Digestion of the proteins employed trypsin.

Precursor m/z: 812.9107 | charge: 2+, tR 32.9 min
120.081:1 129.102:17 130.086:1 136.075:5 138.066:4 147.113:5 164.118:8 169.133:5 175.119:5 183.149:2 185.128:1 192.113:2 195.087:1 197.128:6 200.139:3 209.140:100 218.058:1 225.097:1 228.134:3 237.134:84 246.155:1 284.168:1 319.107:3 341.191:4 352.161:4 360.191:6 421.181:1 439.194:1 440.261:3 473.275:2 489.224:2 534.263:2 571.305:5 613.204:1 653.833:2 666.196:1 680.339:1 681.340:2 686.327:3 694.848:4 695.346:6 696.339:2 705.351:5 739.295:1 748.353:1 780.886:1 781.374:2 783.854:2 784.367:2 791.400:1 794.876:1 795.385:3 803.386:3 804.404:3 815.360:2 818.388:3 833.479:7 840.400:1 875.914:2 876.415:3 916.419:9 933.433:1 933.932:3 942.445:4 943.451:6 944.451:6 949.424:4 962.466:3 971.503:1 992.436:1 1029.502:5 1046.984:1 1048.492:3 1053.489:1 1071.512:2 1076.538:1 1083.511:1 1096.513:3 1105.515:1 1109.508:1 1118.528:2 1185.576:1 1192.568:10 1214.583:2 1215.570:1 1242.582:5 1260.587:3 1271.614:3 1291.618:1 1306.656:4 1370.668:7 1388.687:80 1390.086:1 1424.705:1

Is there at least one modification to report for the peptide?
Negative.

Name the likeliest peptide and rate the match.
#1 HVPVYITEDMVGHK | confident, 99%

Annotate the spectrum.
| m/z | ion |
|---|---|
| 129.102 | y(1)-H2O |
| 130.086 | y(1)-NH3 |
| 136.075 | imm. Y |
| 147.113 | y(1) |
| 169.133 | int VP-CO |
| 195.087 | int GH |
| 197.128 | int VP |
| 209.140 | a(2) |
| 237.134 | b(2) |
| 284.168 | y(2) |
| 341.191 | y(3) |
| 360.191 | int PVY |
| 440.261 | y(4) |
| 473.275 | int PVYI |
| 571.305 | y(5) |
| 686.327 | y(6) |
| 694.848 | y(12)(2+) |
| 695.346 | y(12)(2+) 13C |
| 804.404 | prec-NH3(2+) |
| 815.360 | y(7) |
| 916.419 | y(8) |
| 1029.502 | y(9) |
| 1192.568 | y(10) |
| 1291.618 | y(11) |
| 1370.668 | y(12)-H2O |
| 1388.687 | y(12) |

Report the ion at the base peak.
Peak at m/z 209.140, assigned a(2): the first 2 residues (HV), charge 1+, minus CO.

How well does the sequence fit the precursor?
With a calculated m/z of 812.9112, the error comes to -0.7 ppm.

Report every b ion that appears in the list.
b2.

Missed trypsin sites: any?
Missed sites: 0.